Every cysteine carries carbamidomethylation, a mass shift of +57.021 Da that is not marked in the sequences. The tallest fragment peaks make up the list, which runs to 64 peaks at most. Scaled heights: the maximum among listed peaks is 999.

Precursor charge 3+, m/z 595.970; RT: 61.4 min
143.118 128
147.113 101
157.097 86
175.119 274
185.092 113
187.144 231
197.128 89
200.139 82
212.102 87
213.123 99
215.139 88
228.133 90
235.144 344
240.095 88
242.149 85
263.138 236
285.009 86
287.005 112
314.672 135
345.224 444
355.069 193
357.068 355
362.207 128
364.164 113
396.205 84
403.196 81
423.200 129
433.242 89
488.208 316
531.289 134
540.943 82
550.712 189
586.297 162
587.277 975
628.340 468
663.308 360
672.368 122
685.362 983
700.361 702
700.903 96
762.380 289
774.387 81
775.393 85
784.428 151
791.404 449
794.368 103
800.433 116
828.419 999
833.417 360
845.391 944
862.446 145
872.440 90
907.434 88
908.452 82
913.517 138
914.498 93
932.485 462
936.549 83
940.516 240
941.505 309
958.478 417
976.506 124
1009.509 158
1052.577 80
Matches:
1. TRDDVIQICGPADGIR (0.99)
Molecular formula: C73H124N24O26S
Explained intensity: 50%
Bonds covered: 10 of 15
Source protein: Alpha-globin transcription factor CP2 (TFCP2, Q12800)
Location: 361-376
Species: Homo sapiens
Residues the ladder does not order: T1-D4, A12-D13, G14-I15
What each peak is: [(175.119, "y1"), (242.149, "internal IQ"), (314.672, "y6++"), (345.224, "y3"), (423.200, "y8++"), (488.208, "b4"), (531.289, "y5"), (587.277, "b5"), (628.340, "y6"), (672.368, "a6"), (685.362, "y7"), (700.361, "b6"), (828.419, "b7"), (845.391, "y8"), (941.505, "b8"), (958.478, "y9")]

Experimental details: The biological material was derived from Homo sapiens. Experimental condition: strain: NB4; material: cells; medium: RPMI-1640; method: label-free nanoLC-MS/MS, Q Exactive, Top10 HCD. Tandem mass spectra were obtained by HCD.